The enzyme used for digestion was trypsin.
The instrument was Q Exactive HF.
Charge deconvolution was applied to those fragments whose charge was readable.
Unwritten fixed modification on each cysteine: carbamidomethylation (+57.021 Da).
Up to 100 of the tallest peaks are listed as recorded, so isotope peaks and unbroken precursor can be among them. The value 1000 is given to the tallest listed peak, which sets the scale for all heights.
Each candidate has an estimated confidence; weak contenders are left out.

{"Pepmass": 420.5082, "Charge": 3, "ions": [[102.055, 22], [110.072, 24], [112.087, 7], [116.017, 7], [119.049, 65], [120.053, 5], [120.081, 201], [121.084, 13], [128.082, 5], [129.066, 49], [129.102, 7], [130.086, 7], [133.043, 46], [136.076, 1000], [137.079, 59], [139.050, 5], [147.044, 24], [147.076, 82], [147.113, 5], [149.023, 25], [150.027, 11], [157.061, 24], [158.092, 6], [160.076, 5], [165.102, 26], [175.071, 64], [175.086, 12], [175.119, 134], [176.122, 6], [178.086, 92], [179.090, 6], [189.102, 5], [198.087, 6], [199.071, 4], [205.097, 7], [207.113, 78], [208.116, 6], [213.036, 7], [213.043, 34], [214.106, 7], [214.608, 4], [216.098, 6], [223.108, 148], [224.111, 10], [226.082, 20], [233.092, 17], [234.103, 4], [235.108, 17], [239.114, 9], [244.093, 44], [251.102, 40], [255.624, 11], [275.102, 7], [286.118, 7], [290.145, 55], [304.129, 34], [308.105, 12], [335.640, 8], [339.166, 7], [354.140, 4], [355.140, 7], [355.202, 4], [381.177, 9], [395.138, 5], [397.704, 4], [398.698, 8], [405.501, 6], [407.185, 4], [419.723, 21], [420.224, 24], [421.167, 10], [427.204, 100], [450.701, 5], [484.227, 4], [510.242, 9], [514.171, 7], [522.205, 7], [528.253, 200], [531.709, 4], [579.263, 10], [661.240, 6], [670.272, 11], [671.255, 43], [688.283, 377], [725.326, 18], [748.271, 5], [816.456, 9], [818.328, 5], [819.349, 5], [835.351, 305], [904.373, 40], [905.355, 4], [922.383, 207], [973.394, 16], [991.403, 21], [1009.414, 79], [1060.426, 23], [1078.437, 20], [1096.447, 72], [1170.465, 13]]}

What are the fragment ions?
y1 +R 175.119, y2 +D 290.145, y3 +H 427.204, y3²⁺ 214.106, y4 +T 528.253, y5 +C 688.283, y6 +F 835.351, y7 +S 922.383, y8 +S 1009.414, y9 +S 1096.447, b2 +YS 251.102, y1-NH3 158.092, y4-H2O 510.242, y4-H2O²⁺ 255.624, y5-H2O 670.272, y5-NH3 671.255, y5-H2O²⁺ 335.640, y6-NH3 818.328, y7-H2O 904.373, y7-NH3 905.355, y8-H2O 991.403, y9-H2O 1078.437, b2-H2O 233.092, a2 223.108, internal-SS-CO 147.076, internal-SS-H2O 157.061, internal-SS 175.071, internal-SF-CO 207.113, internal-SF 235.108, internal-TH 239.114, internal-FC 308.105, internal-THD 354.140, internal-SFC 395.138, internal-CTHD 514.171, immonium H 110.072, immonium R-NH3 112.087, immonium F 120.081, immonium C(cam) 133.043, immonium Y 136.076, immonium F iso1 121.084, immonium Y iso1 137.079, y1 iso1 176.122, internal-SF-CO iso1 208.116, y3²⁺ iso1 214.608, a2 iso1 224.111

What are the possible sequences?
  YSSSFCTHDR (almost certain)

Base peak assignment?
m/z 136.076 is due to immonium Y, that is, the immonium ion of tyrosine.

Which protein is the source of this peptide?
Thymidine kinase, cytosolic (TK1, P04183), residues 61 to 70.

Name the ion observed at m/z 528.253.
The peak at m/z 528.253 comes from y4, that is, the last 4 residues (THDR), charge 1+.